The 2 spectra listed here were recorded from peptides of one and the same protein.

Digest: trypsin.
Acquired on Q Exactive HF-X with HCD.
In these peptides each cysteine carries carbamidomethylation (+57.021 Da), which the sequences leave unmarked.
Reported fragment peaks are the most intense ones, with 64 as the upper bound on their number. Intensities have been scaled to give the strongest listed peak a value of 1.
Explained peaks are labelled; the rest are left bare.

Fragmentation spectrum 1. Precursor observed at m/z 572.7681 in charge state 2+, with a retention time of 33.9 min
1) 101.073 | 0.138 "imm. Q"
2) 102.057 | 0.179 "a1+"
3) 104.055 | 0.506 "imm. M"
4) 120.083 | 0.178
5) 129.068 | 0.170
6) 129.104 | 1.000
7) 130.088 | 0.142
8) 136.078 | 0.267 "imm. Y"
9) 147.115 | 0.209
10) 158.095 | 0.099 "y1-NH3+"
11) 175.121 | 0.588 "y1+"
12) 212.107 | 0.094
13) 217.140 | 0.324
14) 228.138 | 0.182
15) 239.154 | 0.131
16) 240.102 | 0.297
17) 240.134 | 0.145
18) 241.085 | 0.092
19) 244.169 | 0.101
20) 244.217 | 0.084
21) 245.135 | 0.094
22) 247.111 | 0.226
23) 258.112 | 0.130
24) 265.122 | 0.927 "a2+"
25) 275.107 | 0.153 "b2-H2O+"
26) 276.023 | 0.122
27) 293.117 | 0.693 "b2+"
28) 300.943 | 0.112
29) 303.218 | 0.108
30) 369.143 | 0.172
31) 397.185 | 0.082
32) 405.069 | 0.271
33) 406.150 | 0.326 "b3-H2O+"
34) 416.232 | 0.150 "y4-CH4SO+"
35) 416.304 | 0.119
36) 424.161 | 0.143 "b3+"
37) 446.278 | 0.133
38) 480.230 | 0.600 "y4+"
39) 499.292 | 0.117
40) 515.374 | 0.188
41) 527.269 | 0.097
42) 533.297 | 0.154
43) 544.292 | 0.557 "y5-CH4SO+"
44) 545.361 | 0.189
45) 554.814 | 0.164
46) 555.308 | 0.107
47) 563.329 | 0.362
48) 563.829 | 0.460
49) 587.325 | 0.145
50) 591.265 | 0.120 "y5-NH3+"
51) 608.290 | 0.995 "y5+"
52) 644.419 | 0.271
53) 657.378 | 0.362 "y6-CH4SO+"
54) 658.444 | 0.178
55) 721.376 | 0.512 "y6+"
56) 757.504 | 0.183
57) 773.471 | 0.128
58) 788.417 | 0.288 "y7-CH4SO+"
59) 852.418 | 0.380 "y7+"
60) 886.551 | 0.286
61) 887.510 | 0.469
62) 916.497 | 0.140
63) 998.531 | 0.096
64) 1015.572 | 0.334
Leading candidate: EYMIQSM[+15.9949]AR
Posterior probability: 99%

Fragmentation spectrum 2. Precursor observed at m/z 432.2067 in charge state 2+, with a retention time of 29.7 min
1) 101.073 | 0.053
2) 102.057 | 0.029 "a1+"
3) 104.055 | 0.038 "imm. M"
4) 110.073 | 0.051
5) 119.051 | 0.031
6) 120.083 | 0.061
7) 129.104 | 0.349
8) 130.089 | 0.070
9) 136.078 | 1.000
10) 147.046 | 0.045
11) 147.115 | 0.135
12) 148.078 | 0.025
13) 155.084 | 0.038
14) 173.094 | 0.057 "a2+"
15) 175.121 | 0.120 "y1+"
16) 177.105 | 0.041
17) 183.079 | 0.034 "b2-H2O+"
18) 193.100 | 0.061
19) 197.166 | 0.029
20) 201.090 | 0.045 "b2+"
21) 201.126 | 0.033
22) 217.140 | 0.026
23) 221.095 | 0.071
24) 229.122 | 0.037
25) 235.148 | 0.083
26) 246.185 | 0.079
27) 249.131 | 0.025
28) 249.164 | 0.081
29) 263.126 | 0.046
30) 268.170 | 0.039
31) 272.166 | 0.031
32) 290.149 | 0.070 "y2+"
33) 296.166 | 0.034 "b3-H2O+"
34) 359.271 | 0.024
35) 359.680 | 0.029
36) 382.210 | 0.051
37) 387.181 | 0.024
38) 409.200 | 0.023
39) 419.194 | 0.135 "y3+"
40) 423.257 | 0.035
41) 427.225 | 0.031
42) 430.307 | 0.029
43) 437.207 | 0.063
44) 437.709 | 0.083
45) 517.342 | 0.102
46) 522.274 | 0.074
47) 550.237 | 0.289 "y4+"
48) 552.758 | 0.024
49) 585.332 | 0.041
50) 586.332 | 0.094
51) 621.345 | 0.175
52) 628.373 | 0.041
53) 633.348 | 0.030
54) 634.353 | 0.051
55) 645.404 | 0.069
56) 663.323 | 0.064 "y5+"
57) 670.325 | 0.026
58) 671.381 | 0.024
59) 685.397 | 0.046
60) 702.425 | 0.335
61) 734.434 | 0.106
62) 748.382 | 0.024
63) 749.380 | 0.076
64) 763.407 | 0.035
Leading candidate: EAIMEDR
Posterior probability: 99%

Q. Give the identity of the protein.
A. Queuine tRNA-ribosyltransferase (tgt, A0A1D2LQ71, Brochothrix thermosphacta).

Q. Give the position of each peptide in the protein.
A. EYMIQSMAR (159-167), EAIMEDR (352-358).

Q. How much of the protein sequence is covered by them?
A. Together they cover 16 out of 380 residues (4%).